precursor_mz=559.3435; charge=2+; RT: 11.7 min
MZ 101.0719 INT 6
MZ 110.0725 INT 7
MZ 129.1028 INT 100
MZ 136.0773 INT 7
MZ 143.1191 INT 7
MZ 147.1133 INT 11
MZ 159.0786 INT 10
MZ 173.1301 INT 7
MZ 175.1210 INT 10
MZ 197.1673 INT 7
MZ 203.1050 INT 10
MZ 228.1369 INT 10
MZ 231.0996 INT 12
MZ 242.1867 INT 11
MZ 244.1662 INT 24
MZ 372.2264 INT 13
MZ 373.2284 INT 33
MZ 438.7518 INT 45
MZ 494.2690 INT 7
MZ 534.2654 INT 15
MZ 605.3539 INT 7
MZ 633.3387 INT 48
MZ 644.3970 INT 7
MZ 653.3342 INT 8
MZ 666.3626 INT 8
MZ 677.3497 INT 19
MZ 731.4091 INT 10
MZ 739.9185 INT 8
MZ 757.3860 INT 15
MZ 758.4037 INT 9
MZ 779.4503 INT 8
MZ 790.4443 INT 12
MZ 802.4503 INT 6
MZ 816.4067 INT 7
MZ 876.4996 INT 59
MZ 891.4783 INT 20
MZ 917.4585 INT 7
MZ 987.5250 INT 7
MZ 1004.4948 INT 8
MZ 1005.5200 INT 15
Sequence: KIPLADHVPK, almost certain, 99%
Mods: none | Chemical formula: C52H88N14O13 | Calculated monoisotopic mass: 1116.6655 Da | Mass error: +6.2 ppm | Matched intensity: 52% | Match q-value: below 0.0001 | Stretches of unproven order: K1-I2, A5-V8
Fragment annotation:
MZ 101.0719 INT 6 [n/a]
MZ 110.0725 INT 7 [imm H]
MZ 129.1028 INT 100 [y1-H2O]
MZ 136.0773 INT 7 [n/a]
MZ 143.1191 INT 7 [n/a]
MZ 147.1133 INT 11 [y1]
MZ 159.0786 INT 10 [n/a]
MZ 173.1301 INT 7 [n/a]
MZ 175.1210 INT 10 [n/a]
MZ 197.1673 INT 7 [n/a]
MZ 203.1050 INT 10 [n/a]
MZ 228.1369 INT 10 [n/a]
MZ 231.0996 INT 12 [n/a]
MZ 242.1867 INT 11 [b2]
MZ 244.1662 INT 24 [y2]
MZ 372.2264 INT 13 [n/a]
MZ 373.2284 INT 33 [n/a]
MZ 438.7518 INT 45 [y8++]
MZ 494.2690 INT 7 [n/a]
MZ 534.2654 INT 15 [internal-PLADH]
MZ 605.3539 INT 7 [n/a]
MZ 633.3387 INT 48 [internal-PLADHV]
MZ 644.3970 INT 7 [n/a]
MZ 653.3342 INT 8 [n/a]
MZ 666.3626 INT 8 [y6]
MZ 677.3497 INT 19 [n/a]
MZ 731.4091 INT 10 [n/a]
MZ 739.9185 INT 8 [n/a]
MZ 757.3860 INT 15 [n/a]
MZ 758.4037 INT 9 [n/a]
MZ 779.4503 INT 8 [y7]
MZ 790.4443 INT 12 [n/a]
MZ 802.4503 INT 6 [n/a]
MZ 816.4067 INT 7 [n/a]
MZ 876.4996 INT 59 [y8]
MZ 891.4783 INT 20 [n/a]
MZ 917.4585 INT 7 [n/a]
MZ 987.5250 INT 7 [n/a]
MZ 1004.4948 INT 8 [n/a]
MZ 1005.5200 INT 15 [n/a]

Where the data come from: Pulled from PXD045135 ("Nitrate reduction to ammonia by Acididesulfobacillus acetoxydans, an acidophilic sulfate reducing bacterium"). The sample was obtained from Acididesulfobacillus acetoxydans. Conditions of this sample: strain: DSM 29876; material: cells; medium: anoxic basal medium with glycerol and yeast extract; time: mid-exponential phase; treatment: nitrate as electron acceptor (20 mM nitrate). For digestion, trypsin was used. Spectra from Orbitrap Exploris 480, fragmentation method HCD.